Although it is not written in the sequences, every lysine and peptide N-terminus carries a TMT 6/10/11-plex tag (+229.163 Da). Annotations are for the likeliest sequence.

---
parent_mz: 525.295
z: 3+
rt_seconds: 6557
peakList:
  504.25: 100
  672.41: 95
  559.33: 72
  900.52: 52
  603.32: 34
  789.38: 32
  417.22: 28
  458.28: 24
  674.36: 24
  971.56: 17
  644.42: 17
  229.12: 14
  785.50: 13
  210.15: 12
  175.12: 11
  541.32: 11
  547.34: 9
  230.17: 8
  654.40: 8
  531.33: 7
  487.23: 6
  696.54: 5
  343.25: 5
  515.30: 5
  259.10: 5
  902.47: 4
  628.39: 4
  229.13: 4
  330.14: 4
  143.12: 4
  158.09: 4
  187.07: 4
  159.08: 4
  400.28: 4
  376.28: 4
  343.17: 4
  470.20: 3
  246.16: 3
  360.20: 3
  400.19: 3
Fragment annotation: [(175.12, "y1"), (246.16, "y2"), (360.20, "y3"), (417.22, "y4"), (504.25, "y5"), (603.32, "y6"), (674.36, "y7"), (789.38, "y8"), (902.47, "y9"), (343.25, "b1"), (458.28, "b2"), (559.33, "b3"), (672.41, "b4"), (785.50, "b5"), (900.52, "b6"), (971.56, "b7"), (158.09, "y1-17"), (229.13, "y2-17"), (343.17, "y3-17"), (400.19, "y4-17"), (487.23, "y5-17"), (541.32, "b3-18"), (654.40, "b4-18"), (531.33, "a3"), (644.42, "a4"), (159.08, "int. DA-28"), (187.07, "int. DA"), (229.12, "int. LD"), (259.10, "int. SGN"), (330.14, "int. SGNA"), (230.17, "cleaved tag")]
Hits:
  LDTLLDAVSGNAR (99%)
Chemical formula: C64[13C]4H117N18[15N]O23
Share of listed intensity explained: 92%
Order not fixed by the main ion series: none

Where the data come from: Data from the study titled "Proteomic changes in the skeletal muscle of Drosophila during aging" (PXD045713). The sample under study is from Drosophila melanogaster. Conditions of this sample: run type: fraction series; strain: w1118; material: thorax (skeletal muscle), male; mixed conditions: age 1 week and 8 weeks; fraction: 12. Enzymatic digestion was performed using trypsin. Acquisition: HCD on Orbitrap Fusion.